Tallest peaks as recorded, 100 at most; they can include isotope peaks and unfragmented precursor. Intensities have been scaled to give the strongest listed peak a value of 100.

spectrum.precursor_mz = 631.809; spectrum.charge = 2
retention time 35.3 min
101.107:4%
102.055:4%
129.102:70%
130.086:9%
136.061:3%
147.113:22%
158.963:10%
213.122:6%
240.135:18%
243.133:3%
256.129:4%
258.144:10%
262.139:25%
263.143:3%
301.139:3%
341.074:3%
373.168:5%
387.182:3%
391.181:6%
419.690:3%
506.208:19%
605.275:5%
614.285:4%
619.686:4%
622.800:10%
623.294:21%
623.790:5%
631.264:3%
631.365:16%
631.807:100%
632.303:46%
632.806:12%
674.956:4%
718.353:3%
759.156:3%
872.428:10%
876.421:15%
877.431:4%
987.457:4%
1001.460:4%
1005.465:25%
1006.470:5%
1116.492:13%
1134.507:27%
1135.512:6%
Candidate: KEEGTLVDEDK (prob. 99%)
Modifications: none
Calculated monoisotopic mass: 1261.6038 Da
Matched intensity: 88%
Cleavages seen: 9 of 10
Precursor neutral mass: 1261.603 Da
Residues whose order the peaks leave open: G4-T5
Peaks accounted for: 101.107 a1, 102.055 imm E, 129.102 y1-H2O, 130.086 y1-NH3, 147.113 y1, 240.135 b2-H2O, 258.144 b2, 262.139 y2, 263.143 y2 iso1, 373.168 y3-H2O, 387.182 b3, 391.181 y3, 506.208 y4, 605.275 y5, 622.800 p-H2O(2+), 623.294 p-NH3(2+), 623.790 p-NH3(2+) iso1, 631.807 p(2+), 632.303 p(2+) iso1, 632.806 p(2+) iso2, 718.353 y6, 872.428 b8, 876.421 y8, 877.431 y8 iso1, 987.457 y9-H2O, 1001.460 b9, 1005.465 y9, 1006.470 y9 iso1, 1116.492 b10, 1134.507 y10, 1135.512 y10 iso1

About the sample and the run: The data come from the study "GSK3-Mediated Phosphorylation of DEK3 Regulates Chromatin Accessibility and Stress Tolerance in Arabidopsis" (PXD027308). Sampled organism(s): Arabidopsis thaliana. Protease: trypsin. Data were collected with HCD fragmentation on Q Exactive.